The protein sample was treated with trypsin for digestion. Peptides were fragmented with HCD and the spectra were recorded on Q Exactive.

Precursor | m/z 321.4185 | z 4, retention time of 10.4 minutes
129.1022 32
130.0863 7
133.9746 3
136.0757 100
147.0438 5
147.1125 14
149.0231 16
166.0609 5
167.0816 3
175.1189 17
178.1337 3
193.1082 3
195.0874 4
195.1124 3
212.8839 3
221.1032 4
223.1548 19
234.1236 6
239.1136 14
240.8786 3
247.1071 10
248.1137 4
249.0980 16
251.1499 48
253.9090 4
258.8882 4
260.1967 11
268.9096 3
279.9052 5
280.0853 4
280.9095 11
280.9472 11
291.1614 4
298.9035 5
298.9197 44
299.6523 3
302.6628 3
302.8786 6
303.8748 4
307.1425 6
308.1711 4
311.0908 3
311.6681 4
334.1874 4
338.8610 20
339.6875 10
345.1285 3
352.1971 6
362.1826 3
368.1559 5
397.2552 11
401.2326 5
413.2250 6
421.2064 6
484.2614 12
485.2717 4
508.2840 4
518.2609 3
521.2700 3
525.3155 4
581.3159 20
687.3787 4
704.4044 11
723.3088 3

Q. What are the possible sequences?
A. KYEPSPPATHR
Confidence: 0.95

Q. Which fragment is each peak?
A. {"imm. Y": 136.08, "y1": 175.12, "y4-NH3++": 234.12, "y5++": 291.16, "y6++": 339.69, "y3": 413.23, "b3": 421.21, "y4": 484.26, "b4": 518.26, "y5": 581.32}

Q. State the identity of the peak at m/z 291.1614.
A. m/z: 291.1614 | Ion: y5++ | Description: the last 5 residues (PATHR), charge 2+

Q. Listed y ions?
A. y1, y3, y4, y5 and y6.

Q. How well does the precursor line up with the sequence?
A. m/z calculated: 321.4189. Resulting error: -1.3 ppm.